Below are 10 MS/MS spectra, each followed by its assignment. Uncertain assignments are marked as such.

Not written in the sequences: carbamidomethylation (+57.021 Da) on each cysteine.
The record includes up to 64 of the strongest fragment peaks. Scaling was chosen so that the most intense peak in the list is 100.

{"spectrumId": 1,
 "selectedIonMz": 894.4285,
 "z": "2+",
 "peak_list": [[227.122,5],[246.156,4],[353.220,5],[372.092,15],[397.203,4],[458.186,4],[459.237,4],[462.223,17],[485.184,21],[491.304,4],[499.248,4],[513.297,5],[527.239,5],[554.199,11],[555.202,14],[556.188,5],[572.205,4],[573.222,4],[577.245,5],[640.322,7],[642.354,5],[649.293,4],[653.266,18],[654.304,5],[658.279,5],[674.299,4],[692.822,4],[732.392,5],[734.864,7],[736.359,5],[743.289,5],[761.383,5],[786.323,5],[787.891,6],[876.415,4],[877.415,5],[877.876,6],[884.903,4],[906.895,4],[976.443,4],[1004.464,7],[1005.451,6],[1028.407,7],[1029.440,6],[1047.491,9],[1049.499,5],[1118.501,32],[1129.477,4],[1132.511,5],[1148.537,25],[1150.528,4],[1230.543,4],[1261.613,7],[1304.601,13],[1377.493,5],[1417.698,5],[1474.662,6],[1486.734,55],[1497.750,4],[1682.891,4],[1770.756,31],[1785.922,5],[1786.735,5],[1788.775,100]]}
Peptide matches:
  DVSPQLTAEDNETLQK | 0.90
Formula: C74H122N20O31
Calculated mass: 1786.8585 Da
Precursor error: -9.0 ppm
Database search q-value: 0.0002
Species: Mus musculus
Assignments:
499.248: a5
527.239: b5
640.322: b6
732.392: y6
734.864: y13-H2O++
976.443: y8
1047.491: y9
1148.537: y10
1261.613: y11
1486.734: y13

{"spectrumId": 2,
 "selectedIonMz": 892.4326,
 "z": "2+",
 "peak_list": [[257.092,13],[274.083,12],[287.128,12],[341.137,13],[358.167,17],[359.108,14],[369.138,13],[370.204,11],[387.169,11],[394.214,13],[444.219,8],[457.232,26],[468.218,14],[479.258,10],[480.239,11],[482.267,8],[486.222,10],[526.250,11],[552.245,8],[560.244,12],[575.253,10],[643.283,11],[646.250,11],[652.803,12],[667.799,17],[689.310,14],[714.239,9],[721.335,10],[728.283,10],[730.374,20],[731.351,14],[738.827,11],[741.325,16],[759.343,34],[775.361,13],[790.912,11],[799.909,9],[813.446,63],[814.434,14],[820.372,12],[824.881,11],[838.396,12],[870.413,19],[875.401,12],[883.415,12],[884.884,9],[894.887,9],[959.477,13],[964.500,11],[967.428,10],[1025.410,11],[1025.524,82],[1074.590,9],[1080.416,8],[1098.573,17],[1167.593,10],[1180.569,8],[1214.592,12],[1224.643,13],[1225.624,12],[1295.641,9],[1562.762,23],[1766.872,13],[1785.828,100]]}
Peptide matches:
  LCASGAGAAPDPAVEEIR | 0.90
Formula: C74H122N22O27S
Calculated mass: 1782.8570 Da
Precursor error: -3.6 ppm
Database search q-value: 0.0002
Species: Mus musculus
Assignments:
526.250: int(PAVEE)
560.244: b6
731.351: a9
741.325: b9-H2O
759.343: b9
813.446: y7
838.396: b10-H2O
883.415: parent-H2O++
1025.524: y9
1167.593: y11
1295.641: y13

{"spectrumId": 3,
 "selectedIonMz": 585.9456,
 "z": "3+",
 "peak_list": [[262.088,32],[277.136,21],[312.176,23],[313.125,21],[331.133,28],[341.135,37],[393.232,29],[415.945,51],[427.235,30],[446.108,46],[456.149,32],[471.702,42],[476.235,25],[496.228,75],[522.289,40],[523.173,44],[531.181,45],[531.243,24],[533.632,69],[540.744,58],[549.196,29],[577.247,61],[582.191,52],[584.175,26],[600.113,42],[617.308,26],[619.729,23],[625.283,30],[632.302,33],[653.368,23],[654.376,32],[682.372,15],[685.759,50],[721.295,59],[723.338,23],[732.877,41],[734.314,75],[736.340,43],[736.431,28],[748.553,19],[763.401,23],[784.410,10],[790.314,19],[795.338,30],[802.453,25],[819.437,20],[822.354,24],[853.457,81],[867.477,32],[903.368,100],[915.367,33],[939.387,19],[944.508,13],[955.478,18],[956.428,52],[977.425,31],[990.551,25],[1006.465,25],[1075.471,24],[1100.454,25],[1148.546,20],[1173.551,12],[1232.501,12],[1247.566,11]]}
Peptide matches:
  GNLAHCYSAEELVHR | 0.90
Formula: C74H114N24O24S
Calculated mass: 1754.8159 Da
Precursor error: -0.5 ppm
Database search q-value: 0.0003
Species: Mus musculus
Assignments:
312.176: y2
427.235: y7++
632.302: y10++
653.368: y5
736.340: y12++
853.457: y7
903.368: b8
1232.501: b11

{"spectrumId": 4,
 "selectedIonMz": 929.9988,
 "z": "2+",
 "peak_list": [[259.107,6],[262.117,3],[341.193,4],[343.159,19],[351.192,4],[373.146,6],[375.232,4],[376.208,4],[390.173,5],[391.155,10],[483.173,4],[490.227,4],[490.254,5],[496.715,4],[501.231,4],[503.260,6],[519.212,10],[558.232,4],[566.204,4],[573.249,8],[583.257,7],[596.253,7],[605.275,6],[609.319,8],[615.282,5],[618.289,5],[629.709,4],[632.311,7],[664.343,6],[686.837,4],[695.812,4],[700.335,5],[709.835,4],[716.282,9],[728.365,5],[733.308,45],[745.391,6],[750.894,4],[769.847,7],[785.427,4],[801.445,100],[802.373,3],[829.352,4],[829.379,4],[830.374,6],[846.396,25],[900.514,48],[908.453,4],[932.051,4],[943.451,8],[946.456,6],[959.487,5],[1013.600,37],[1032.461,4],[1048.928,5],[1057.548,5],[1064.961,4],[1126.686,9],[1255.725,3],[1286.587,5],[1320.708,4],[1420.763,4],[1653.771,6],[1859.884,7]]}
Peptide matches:
  DVQFNEIIVPTLDTVR | 0.99
Formula: C83H135N21O27
Calculated mass: 1857.9836 Da
Precursor error: -0.3 ppm
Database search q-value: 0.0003
Species: Mus musculus
Assignments:
262.117: int(FN)
343.159: b3
375.232: y3
390.173: int(QFN)
490.227: b4
490.254: y4
716.282: b6-NH3
733.308: b6
801.445: y7
829.379: b7-NH3
846.396: b7
900.514: y8
959.487: b8
1013.600: y9
1126.686: y10
1255.725: y11

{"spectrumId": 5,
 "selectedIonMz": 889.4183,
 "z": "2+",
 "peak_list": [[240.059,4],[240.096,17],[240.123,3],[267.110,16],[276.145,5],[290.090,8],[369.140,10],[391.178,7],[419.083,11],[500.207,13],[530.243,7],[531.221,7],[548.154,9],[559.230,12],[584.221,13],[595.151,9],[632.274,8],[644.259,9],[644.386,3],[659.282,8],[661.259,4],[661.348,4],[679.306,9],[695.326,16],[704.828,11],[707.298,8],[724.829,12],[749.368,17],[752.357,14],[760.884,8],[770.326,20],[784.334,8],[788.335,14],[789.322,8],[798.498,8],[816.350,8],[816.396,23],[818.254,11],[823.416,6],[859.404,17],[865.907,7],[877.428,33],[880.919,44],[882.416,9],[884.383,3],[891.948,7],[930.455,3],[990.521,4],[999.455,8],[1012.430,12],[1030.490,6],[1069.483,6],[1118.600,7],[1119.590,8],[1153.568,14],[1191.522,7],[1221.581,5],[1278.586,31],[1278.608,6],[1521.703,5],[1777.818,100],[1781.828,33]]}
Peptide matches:
  EQLECQLQTEKDEK | 0.90
Formula: C72H120N20O30S
Calculated mass: 1776.8200 Da
Precursor error: +1.2 ppm
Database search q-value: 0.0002
Species: Mus musculus
Assignments:
240.096: b2-H2O
391.178: y3
530.243: int(CQLQ)
531.221: int(QLEC)
695.326: y11-H2O++
749.368: y6
752.357: y12-NH3++
770.326: b6-H2O
788.335: b6
816.350: b13++
816.396: y13-NH3++
859.404: y7-H2O
877.428: y7
880.919: parent-NH3++
884.383: b7-NH3
990.521: y8
1012.430: b8-NH3
1278.608: y10

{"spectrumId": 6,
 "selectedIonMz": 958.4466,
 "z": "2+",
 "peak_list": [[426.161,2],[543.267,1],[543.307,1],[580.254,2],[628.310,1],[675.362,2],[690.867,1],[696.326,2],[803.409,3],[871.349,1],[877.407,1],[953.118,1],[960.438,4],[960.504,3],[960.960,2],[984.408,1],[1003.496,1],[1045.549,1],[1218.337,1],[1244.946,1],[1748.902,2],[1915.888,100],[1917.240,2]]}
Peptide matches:
  YFDVCADAVSKDELQR | 0.60
Assignments:
426.161: b3
696.326: y12++
1045.549: y9
1915.888: parent

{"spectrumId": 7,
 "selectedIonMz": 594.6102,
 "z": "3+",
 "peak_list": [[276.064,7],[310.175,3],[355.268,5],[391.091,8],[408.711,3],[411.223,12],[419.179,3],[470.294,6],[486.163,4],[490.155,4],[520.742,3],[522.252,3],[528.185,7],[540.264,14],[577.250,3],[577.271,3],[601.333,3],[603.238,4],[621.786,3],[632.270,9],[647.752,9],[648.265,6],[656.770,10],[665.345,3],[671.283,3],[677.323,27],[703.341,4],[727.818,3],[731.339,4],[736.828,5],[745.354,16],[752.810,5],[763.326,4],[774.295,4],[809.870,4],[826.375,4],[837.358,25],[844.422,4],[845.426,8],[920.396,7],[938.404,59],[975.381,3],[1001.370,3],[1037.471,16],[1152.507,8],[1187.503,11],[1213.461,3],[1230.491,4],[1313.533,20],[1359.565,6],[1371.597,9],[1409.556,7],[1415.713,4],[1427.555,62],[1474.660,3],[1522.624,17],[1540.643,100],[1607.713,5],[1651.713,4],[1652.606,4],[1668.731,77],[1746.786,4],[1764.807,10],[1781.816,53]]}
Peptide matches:
  LKIDCDVTCHETYK | 0.99
Formula: C75H120N20O26S2
Calculated mass: 1780.8124 Da
Precursor error: -2.0 ppm
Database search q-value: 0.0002
Species: Mus musculus
Assignments:
276.064: int(DC)
310.175: y2
355.268: b3
391.091: int(DCD)
411.223: y3
419.179: y6++
470.294: b4
522.252: y4-H2O
528.185: int(TCHE)
540.264: y4
621.786: b10++
647.752: y10-H2O++
648.265: y10-NH3++
656.770: y10++
677.323: y5
727.818: b12-H2O++
736.828: b12++
745.354: b6
837.358: y6
844.422: b7
920.396: y7-H2O
938.404: y7
1037.471: y8
1152.507: y9
1371.597: b11
1409.556: y11-H2O
1427.555: y11
1522.624: y12-H2O
1540.643: y12
1651.713: y13-NH3
1668.731: y13
1781.816: parent

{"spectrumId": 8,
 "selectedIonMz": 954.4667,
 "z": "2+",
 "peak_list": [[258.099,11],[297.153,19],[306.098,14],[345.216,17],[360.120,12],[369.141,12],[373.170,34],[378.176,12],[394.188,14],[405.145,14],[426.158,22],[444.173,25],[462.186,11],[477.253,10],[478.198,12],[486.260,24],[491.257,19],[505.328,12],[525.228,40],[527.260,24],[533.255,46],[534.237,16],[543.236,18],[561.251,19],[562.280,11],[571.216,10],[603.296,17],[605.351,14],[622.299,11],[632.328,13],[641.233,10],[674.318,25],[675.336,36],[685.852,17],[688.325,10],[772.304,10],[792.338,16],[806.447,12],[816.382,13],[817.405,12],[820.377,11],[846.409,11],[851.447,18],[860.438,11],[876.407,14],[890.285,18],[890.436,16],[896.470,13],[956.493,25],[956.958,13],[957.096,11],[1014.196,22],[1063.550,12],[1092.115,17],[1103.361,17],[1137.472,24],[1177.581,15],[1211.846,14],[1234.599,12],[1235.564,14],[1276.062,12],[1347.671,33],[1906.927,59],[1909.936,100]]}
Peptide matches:
  STSEGVIGDLDTEISWAK | 0.90
Formula: C82H130N20O32
Calculated mass: 1906.9160 Da
Precursor error: +1.5 ppm
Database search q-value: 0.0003
Species: Mus musculus
Assignments:
444.173: b5-H2O
462.186: b5
491.257: y4
533.255: a6
543.236: b6-H2O
561.251: b6
817.405: y7-NH3
860.438: y16++
1177.581: y10
1234.599: y11
1347.671: y12

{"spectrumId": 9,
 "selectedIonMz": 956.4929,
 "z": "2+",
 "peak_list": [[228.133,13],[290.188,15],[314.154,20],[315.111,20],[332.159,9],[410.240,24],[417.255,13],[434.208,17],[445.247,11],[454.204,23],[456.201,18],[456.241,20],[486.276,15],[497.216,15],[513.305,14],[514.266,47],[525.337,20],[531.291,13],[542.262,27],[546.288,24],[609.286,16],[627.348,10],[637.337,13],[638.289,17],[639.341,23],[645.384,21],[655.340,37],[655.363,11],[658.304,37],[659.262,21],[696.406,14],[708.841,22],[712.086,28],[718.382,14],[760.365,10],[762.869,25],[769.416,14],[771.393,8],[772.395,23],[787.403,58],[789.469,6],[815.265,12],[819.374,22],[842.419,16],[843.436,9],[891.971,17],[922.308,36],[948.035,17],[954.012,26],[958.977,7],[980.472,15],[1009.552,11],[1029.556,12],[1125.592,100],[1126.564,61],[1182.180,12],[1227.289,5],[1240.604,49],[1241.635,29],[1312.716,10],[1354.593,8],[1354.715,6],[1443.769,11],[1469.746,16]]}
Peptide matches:
  MSILNLDPSVALGFFCK | 0.99
Formula: C87H138N20O24S2
Calculated mass: 1910.9634 Da
Precursor error: +4.1 ppm
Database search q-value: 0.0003
Assignments:
314.154: b3-H2O
332.159: b3
417.255: a4
445.247: b4
454.204: y3
542.262: b5-NH3
655.340: b6-NH3
658.304: y5
771.393: y6
787.403: b7
842.419: y7
1125.592: y10
1240.604: y11

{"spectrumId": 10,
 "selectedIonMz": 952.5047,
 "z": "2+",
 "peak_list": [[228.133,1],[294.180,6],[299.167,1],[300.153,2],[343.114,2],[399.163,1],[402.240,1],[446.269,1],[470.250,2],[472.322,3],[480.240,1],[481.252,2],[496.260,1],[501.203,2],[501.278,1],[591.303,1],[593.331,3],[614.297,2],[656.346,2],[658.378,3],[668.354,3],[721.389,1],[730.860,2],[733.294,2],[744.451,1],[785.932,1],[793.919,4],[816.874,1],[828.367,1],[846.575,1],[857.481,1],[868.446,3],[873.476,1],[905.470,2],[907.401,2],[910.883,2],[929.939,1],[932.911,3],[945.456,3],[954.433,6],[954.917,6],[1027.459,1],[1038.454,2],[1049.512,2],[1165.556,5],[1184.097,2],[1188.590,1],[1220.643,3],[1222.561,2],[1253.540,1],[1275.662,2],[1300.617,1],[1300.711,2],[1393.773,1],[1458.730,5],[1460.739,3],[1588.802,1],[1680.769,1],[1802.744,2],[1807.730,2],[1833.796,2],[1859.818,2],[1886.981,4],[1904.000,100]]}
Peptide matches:
  FGIKPSINYYQLADFK | 0.90
Formula: C92H134N20O24
Calculated mass: 1902.9880 Da
Precursor error: +3.6 ppm
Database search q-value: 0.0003
Species: Mus musculus
Assignments:
294.180: y2
446.269: b4
480.240: y4
593.331: y5
656.346: b11++
721.389: y6
793.919: y13++
857.481: b8
1458.730: y12
1904.000: parent

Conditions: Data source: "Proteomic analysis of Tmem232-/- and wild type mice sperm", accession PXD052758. Organism: Mus musculus. Digest: trypsin. Instrument = timsTOF Pro. Peaks come from MaxQuant's processed lists, in which most multiply charged fragments are given as 1+.